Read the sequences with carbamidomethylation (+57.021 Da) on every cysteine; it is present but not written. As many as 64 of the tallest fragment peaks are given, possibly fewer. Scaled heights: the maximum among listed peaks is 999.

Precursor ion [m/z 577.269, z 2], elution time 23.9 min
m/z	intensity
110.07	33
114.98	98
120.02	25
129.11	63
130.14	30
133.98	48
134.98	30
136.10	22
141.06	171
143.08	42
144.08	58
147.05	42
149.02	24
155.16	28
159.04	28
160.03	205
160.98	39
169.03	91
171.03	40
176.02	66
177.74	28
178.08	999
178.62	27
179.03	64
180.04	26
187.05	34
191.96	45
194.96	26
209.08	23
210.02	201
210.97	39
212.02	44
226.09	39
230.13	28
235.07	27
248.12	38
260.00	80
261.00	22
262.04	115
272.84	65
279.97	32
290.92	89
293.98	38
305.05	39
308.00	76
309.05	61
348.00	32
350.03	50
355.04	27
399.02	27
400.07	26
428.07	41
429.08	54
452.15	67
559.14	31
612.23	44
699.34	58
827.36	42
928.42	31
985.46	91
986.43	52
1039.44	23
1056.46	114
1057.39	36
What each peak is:
120.02  imm(F)
129.11  y1-H2O
141.06  a2
147.05  y1
169.03  b2
226.09  b3
230.13  y2-H2O
248.12  y2
452.15  y4
612.23  y5
699.34  y6
827.36  y7
928.42  y8
985.46  y9
986.43  y9 iso1
1039.44  y10-NH3
1056.46  y10
1057.39  y10 iso1
Likeliest peptide: PAGTQSCFGTK [99%]
Modified residues: only the fixed ones
Elemental formula: C48H76N14O17S
Monoisotopic mass: 1152.5234 Da
Explained intensity: 24%
Bond coverage: 9 of 10

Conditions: The peptides come from proteins digested with trypsin. Fragmentation = HCD. The fragment scans are low resolution (about ±0.5 m/z).